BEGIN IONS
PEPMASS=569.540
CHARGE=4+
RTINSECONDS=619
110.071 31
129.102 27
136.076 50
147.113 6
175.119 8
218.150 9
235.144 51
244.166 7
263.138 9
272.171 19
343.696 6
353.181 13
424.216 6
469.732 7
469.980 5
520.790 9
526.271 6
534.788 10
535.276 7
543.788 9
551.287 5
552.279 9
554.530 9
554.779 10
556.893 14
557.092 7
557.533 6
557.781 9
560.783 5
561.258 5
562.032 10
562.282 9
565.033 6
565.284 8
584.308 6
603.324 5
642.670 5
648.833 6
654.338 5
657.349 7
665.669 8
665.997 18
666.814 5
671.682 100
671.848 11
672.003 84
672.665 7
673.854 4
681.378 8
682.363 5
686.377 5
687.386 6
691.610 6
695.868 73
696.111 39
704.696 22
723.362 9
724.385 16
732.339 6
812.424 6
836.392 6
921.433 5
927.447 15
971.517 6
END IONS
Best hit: YVSSVGRGDKNGKDMLANHAR (90%)
Molecular formula: C94H155N33O31S; Explained intensity: 37%; Order taken from the database: S4-D9, K10-K13, L16-A20
Identified fragments: 110.07 immonium H, 136.08 immonium Y, 175.12 y1, 235.14 a2, 263.14 b2, 565.03 prec-H2O++++, 565.28 prec-NH3++++, 642.67 y18+++, 671.68 y19+++, 681.38 y6, 704.70 y20+++, 723.36 b14-H2O++, 812.42 y7, 921.43 b9, 927.45 y8

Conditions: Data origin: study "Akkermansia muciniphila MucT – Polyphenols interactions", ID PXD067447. Taxon: Akkermansia muciniphila ATCC BAA-835. Sample details: strain: MucT (ATCC BAA-835); material: cells; medium: basal medium; treatment: vehicle control; time: 12 h. Protease used: trypsin. Precursors were fragmented using HCD; instrument: Orbitrap Exploris 480.